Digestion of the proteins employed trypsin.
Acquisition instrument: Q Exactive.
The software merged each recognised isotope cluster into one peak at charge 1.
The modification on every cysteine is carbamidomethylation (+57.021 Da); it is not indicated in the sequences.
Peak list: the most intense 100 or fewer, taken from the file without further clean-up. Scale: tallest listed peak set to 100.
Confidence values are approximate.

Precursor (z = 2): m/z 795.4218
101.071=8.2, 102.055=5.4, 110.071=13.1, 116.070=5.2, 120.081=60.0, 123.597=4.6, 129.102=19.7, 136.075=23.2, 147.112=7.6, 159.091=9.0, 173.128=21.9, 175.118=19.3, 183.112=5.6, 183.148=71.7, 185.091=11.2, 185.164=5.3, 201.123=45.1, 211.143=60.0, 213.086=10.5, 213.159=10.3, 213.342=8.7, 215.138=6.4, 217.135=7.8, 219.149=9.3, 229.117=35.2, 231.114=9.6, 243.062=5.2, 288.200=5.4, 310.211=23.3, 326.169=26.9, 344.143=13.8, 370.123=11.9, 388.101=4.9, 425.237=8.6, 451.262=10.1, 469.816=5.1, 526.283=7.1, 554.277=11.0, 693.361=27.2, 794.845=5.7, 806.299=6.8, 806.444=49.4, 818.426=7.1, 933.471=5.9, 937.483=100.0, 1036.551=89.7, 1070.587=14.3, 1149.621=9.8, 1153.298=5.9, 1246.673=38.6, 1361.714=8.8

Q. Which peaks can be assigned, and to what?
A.
- Q immonium, 101.071
- E immonium, 102.055
- Y immonium, 136.075
- y(1), 175.118
- internal-PI-CO, 183.148
- internal-DP-CO, 185.091
- internal-IV-CO, 185.164
- a(2), 201.123
- internal-PI, 211.143
- internal-DP, 213.086
- internal-IV, 213.159
- b(2), 229.117
- internal-VM, 231.114
- y(2), 288.200
- internal-PIV, 310.211
- internal-DPI, 326.169
- b(3), 344.143
- internal-DPIV, 425.237
- y(3), 451.262
- a(5), 526.283
- b(5), 554.277
- y(5), 693.361
- y(6), 806.444
- y(7), 937.483
- y(8), 1036.551
- y(11), 1361.714

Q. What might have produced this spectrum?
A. VEDPIVMLNQYLR
Chance of being right: 99%

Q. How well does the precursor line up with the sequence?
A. m/z calculated: 795.4214. Resulting error: +0.5 ppm.

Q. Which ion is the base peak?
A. The ion at m/z 937.483 is y(7), corresponding to the last 7 residues (MLNQYLR), charge 1+.

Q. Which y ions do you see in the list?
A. y1, y2, y3, y5, y6, y7, y8 and y11.

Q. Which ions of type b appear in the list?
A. b2, b3 and b5.